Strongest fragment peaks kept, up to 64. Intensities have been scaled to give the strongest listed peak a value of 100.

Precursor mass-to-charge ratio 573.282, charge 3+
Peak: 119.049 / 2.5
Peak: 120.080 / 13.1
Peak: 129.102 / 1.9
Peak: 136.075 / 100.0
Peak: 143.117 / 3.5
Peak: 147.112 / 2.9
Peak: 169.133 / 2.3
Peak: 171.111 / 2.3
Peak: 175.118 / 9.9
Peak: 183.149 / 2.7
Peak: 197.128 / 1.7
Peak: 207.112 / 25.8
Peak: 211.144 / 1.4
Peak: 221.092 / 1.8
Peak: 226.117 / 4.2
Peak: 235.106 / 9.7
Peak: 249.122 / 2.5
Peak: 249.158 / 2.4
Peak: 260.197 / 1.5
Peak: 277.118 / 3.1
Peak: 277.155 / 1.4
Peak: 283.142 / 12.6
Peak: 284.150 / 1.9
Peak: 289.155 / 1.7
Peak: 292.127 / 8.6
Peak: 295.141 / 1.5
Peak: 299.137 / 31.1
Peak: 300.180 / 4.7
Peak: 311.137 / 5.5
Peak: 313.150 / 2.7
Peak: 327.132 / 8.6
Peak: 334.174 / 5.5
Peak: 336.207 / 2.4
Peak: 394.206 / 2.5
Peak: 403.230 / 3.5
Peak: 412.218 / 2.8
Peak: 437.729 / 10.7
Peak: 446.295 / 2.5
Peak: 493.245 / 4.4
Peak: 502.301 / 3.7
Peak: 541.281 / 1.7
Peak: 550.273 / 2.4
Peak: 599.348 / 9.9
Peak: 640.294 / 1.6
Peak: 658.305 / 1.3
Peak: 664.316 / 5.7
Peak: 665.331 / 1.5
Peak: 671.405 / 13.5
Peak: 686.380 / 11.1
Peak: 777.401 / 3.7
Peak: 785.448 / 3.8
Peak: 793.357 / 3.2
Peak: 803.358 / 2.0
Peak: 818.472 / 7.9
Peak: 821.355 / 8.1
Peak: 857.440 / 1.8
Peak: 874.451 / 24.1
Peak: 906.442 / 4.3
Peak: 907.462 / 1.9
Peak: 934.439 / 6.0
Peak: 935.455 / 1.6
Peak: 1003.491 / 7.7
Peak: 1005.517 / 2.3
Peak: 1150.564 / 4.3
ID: AYGLYFEPLNC(+57.02)SKR
Confidence: 99%
Close rivals: none
Molecular formula: C78H116N20O22S | Calculated monoisotopic mass: 1716.8294 Da | Cleavages seen: 9 of 13 | From protein: Peroxiredoxin (bcp2, A0A0K2GIB3) | Protein positions: 107-120 | Precursor neutral mass: 1716.824 Da | Residues whose order the peaks leave open: A1-Y2, L4-Y5, C11-K13
Matched peaks: 120.080: imm F | 136.075: imm Y | 143.117: int. GL-CO | 171.111: int. GL | 175.118: y1 | 183.149: int. PL-CO | 207.112: a2 | 211.144: int. PL | 221.092: int. YG | 235.106: b2 | 249.122: int. FE-CO | 249.158: int. LY-CO | 277.118: int. FE | 277.155: int. LY | 283.142: int. YF-CO | 292.127: b3 | 311.137: int. YF | 334.174: int. YGL | 437.729: y7 2+ | 493.245: y8-H2O 2+ | 550.273: y4 | 664.316: y5 | 777.401: y6 | 874.451: y7 | 1003.491: y8 | 1150.564: y9

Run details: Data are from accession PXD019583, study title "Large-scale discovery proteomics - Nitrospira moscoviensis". Organism of origin: Nitrospira moscoviensis. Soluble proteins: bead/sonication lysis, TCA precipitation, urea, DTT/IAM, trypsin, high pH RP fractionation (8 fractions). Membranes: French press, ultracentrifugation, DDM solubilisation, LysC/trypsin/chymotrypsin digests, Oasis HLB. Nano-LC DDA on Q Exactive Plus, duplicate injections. The sample: run type: fraction series; strain: M-1; genome: NZ_CP011801.1; material: cells; medium: NOB mineral salts medium with nitrite; setting: membrane bioreactor, steady state; extract: soluble protein fraction, high pH reversed-phase fractionated; fraction: high pH fraction 5. Protease used: trypsin.